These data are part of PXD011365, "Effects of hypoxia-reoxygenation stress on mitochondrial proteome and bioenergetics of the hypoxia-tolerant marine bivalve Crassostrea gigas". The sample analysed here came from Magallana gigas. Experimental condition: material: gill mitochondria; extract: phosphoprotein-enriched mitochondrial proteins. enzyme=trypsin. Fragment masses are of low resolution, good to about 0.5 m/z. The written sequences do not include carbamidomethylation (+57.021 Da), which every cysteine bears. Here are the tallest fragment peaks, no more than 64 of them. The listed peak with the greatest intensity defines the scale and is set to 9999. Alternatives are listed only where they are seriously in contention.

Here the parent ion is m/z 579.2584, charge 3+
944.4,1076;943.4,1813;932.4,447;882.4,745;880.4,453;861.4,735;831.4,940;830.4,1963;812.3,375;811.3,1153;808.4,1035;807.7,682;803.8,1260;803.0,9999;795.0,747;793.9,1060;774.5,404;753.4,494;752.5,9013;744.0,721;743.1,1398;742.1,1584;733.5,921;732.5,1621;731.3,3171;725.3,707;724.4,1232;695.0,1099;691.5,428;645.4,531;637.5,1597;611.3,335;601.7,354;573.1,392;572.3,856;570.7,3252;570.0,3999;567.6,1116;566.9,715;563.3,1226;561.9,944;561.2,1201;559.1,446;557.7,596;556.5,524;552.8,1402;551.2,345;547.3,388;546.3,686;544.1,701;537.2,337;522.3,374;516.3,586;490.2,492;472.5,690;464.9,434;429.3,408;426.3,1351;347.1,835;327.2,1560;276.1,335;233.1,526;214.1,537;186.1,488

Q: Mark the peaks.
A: [(516.3, "y4"), (645.4, "y5 +E"), (774.5, "y6 +E"), (861.4, "y7 +S"), (932.4, "y8 +A"), (637.5, "y11(2+) +GHF"), (695.0, "y12(2+) +D"), (752.5, "y13(2+) +D"), (803.0, "y14(2+) +T"), (233.1, "b2 +MT"), (546.3, "b10(2+)"), (731.3, "b13(2+) +EIQ"), (793.9, "y14-H2O(2+)")]

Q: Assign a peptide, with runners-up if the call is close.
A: MTDDGHFASEEIQQK
Confidence in the match: 0.99

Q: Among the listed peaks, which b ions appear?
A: b2, b10 and b13.

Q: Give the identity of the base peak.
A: Peak at m/z 803.0, assigned y14(2+): the last 14 residues (TDDGHFASEEIQQK), charge 2+.

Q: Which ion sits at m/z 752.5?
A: m/z 752.5 corresponds to y13(2+), i.e. the last 13 residues (DDGHFASEEIQQK), charge 2+.

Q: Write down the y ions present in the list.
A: y4, y5, y6, y7, y8, y11, y12, y13 and y14.